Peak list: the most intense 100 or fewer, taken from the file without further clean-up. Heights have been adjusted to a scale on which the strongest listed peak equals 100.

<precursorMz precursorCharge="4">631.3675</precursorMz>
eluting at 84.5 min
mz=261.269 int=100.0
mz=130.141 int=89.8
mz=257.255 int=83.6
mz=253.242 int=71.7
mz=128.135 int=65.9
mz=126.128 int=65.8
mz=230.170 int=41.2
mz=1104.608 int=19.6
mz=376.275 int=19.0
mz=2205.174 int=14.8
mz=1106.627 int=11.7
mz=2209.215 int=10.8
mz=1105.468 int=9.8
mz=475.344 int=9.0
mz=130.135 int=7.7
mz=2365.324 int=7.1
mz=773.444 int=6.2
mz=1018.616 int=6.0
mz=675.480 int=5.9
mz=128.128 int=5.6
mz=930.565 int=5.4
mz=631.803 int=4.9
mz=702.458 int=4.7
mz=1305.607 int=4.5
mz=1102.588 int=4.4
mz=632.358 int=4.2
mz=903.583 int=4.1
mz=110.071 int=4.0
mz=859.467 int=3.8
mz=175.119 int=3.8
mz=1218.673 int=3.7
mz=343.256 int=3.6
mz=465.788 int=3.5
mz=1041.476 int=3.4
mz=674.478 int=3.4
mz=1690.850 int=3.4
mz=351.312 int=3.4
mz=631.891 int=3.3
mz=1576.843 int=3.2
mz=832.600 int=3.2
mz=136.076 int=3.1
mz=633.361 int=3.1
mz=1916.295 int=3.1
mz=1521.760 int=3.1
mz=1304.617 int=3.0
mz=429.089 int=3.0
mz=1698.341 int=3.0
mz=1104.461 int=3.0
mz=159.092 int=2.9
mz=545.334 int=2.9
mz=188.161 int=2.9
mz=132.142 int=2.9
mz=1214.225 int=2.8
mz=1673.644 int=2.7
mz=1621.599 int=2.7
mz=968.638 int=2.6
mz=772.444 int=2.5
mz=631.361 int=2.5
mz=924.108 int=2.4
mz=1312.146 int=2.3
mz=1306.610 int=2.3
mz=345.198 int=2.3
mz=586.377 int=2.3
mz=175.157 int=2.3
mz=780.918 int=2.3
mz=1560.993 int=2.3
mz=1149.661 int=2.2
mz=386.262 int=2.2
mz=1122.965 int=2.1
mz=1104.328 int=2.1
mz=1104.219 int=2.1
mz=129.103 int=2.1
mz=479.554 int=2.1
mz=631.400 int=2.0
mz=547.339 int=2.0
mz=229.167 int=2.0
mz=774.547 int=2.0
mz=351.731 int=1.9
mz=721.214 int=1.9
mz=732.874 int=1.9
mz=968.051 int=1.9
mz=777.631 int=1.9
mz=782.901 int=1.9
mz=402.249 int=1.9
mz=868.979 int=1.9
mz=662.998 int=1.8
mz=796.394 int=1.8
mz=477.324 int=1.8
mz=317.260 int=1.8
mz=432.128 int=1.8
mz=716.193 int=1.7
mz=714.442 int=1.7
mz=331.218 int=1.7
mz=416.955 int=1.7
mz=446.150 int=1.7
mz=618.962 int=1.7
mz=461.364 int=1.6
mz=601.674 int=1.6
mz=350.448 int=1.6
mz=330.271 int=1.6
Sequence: (tmt)-K(tmt)DIDSNSEDEVK(tmt)VK(tmt)
Probability correct: 90%
Mods: a TMT 6/10/11-plex tag on the N-terminus, a TMT 6/10/11-plex tag on K1, a TMT 6/10/11-plex tag on K12 and a TMT 6/10/11-plex tag on K14
Precursor error: -0.1 ppm
Explained intensity: 38%
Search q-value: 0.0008
Order taken from the database: K1-D2, I3-D4, S5-S7, E8-E10
Explained peaks: 376.275 -> y1; 475.344 -> y2; 832.600 -> y3; 702.458 -> b2; 351.731 -> b2++; 930.565 -> b4; 465.788 -> b4++; 1218.673 -> b7; 796.394 -> b10++; 1690.850 -> b11; 230.170 -> intact tag; 126.128 -> reporter ion; 128.128 -> reporter ion; 128.135 -> reporter ion; 130.135 -> reporter ion; 130.141 -> reporter ion

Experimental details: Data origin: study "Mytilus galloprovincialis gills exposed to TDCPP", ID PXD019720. Species of origin: Mytilus galloprovincialis. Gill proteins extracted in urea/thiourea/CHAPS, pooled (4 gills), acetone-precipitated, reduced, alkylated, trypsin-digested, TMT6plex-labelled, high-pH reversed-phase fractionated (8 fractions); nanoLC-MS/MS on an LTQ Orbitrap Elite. The sample: run type: fraction series; material: gills; mixed conditions: control, solvent control (acetone) and TDCPP 10 µg/L at 7 and 28 days; extract: high pH reversed-phase peptide fraction; fraction: fraction 4. For digestion, trypsin was used. Data acquired on LTQ Orbitrap Elite.